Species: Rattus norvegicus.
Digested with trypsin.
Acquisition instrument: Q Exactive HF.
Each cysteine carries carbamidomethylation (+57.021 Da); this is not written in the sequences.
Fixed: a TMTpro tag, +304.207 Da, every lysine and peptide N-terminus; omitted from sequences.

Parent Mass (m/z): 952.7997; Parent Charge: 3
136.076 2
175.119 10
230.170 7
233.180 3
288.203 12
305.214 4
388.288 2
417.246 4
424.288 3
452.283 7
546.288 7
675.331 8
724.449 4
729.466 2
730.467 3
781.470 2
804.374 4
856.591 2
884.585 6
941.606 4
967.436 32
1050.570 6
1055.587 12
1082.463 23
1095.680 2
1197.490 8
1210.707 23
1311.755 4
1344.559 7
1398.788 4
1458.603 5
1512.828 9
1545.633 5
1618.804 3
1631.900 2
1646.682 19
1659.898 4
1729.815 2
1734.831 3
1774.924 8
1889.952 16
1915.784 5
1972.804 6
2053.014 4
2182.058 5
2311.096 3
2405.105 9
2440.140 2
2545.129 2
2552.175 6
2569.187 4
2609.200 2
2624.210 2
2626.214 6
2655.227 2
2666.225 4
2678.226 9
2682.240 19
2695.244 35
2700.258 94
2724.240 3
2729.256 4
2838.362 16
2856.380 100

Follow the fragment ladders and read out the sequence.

A neutral mass of 2855.377 Da follows from the precursor at m/z 952.7997 with charge 3+.

y series, read from the C-terminus, beginning at water plus a proton (19.018):
y1 175.119: +156.101 = R
y2 288.203: +113.084 = L/I
y3 417.246: +129.043 = E
y4 546.288: +129.042 = E
y5 675.331: +129.043 = E
y6 804.374: +129.043 = E
y7 967.436: +163.062 = Y
y8 1082.463: +115.027 = D
y9 1197.490: +115.027 = D
y10 1344.559: +147.069 = F
y11 1458.603: +114.044 = N
y12 1545.633: +87.030 = S
y13 1646.682: +101.049 = T
y? 1915.784: +269.102 = an unread stretch
y? 1972.804: +57.020 = G
y? 2405.105: +432.301 = K(+304.21)
What remains between the final y ion and the whole peptide (MH+)? 451.28 = F with the terminal +304.21

b ladder, starting at 1.007 for a proton, read from the N-terminus:
b1 452.283: +451.276 = F with the terminal +304.21
b2 884.585: +432.302 = K(+304.21)
b3 941.606: +57.021 = G
b5 1095.680: +154.074 = a gap that could be G + P
b6 1210.707: +115.027 = D
b7 1311.755: +101.048 = T
b8 1398.788: +87.033 = S
b9 1512.828: +114.040 = N
b10 1659.898: +147.070 = F
b11 1774.924: +115.026 = D
b12 1889.952: +115.028 = D
b13 2053.014: +163.062 = Y
b14 2182.058: +129.044 = E
b15 2311.096: +129.038 = E
b16 2440.140: +129.044 = E
b17 2569.187: +129.047 = E
Remainder from the last b ion to MH+ minus water: 269.19 = a gap that could be L/I + R

Result: FKG[154.074 Da]DTSNFDDYEEEELR, incomplete where a mass is shown. Read L as L or I.

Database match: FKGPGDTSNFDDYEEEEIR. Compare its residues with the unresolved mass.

154.074 Da is PG, whose residues add up to 154.074.
Total: 2855.375 Da calculated, 2855.377 Da from the precursor.

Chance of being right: 0.99
What each peak is:
- Imm-Y, 136.076
- y1, 175.119
- y2, 288.203
- tag ion, 305.214
- y3, 417.246
- a1, 424.288
- b1, 452.283
- y4, 546.288
- y5, 675.331
- y6, 804.374
- a2, 856.591
- b2, 884.585
- b3, 941.606
- y7, 967.436
- y8, 1082.463
- b5, 1095.680
- y9, 1197.490
- b6, 1210.707
- b7, 1311.755
- y10, 1344.559
- b8, 1398.788
- y11, 1458.603
- b9, 1512.828
- y12, 1545.633
- a10, 1631.900
- y13, 1646.682
- b10, 1659.898
- b11, 1774.924
- b12, 1889.952
- y16, 1915.784
- y17, 1972.804
- b13, 2053.014
- b14, 2182.058
- b15, 2311.096
- y18, 2405.105
- b16, 2440.140
- b17-NH3, 2552.175
- b17, 2569.187
- parent, 2856.380